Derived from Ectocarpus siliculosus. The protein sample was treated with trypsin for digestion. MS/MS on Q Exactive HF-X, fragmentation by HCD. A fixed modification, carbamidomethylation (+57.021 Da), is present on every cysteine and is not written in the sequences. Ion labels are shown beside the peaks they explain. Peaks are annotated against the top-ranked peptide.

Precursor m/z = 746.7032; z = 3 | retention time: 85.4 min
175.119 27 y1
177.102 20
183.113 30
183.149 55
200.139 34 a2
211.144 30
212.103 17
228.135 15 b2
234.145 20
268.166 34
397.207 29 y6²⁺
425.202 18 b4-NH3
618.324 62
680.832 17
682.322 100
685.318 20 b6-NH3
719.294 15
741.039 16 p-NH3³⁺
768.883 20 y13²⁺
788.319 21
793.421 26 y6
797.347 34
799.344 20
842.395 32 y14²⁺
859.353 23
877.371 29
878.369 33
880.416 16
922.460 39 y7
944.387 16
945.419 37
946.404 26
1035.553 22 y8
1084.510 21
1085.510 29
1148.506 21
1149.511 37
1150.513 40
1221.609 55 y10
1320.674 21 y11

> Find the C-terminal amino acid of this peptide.
Arginine, R.

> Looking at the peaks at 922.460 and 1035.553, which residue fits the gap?
It works out to 113.093, which fits leucine or isoleucine (L/I) (residue mass 113.084).

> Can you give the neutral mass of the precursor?
A neutral mass of 2237.088 Da follows from (m/z − 1.00728) × 3.

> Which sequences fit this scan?
QVDVIM(ox)SEVGEIEDEVFKR
Posterior probability: 99%